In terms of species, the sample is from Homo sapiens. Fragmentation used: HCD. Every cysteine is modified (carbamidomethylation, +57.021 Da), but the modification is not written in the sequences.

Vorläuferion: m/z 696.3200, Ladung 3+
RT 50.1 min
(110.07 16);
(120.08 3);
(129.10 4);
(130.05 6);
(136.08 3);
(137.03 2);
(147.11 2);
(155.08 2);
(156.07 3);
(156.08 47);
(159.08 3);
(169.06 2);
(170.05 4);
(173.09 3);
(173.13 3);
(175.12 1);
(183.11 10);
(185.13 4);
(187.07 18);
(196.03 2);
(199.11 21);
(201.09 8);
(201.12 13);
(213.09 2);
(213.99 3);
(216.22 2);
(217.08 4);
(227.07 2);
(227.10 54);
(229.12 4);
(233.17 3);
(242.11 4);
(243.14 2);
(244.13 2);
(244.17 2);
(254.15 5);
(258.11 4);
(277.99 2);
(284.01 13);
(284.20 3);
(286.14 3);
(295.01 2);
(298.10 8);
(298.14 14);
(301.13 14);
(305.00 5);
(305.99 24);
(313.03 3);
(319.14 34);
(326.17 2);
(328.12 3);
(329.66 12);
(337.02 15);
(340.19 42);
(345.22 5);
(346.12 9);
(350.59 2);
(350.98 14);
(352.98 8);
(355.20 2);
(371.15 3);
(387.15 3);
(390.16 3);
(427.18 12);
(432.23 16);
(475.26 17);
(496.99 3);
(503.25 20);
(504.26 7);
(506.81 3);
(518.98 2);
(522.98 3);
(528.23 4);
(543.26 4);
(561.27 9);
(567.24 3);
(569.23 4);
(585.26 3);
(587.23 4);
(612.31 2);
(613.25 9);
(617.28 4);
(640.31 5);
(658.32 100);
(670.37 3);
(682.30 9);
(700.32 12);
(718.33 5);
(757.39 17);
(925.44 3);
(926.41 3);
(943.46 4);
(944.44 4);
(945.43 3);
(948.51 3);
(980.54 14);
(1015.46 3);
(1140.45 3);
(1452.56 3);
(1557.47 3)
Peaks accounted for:
y1 +H	156.08
y2 +Y	319.14
y3 +L	432.23
y4 +E	561.27
y5 +P	658.32
y5 2+	329.66
y6 +V	757.39
y8 +GE	943.46
b2 +IS	201.12
b6	617.28
b7 +T	718.33
b10 +PEA	1015.46
y2-H2O	301.13
y4-H2O	543.26
y5-H2O	640.31
y8-H2O	925.44
b2-H2O	183.11
b3-H2O	254.15
b4-H2O	355.20
b7-H2O	700.32
b9-H2O	926.41
a2	173.13
a3	244.17
AEG internal	258.11
GEV internal	286.14
PEA internal	298.14
EVP internal	326.17
TED-H2O internal	328.12
PEL internal	340.19
TED internal	346.12
EAEG internal	387.15
PEAE internal	427.18
PELY internal	503.25
PEAEGE internal	613.25
immonium H	110.07
immonium Y	136.08
First choice: ISATEDTPEAEGEVPELYH 99%
Elemental formula: C90H135N21O36; Calculated monoisotopic mass: 2085.9379 Da; Precursor error: +0.1 ppm; Matched intensity: 55%; Source protein: KIF-binding protein (KIFBP, Q96EK5); Observed mass: 2085.938 Da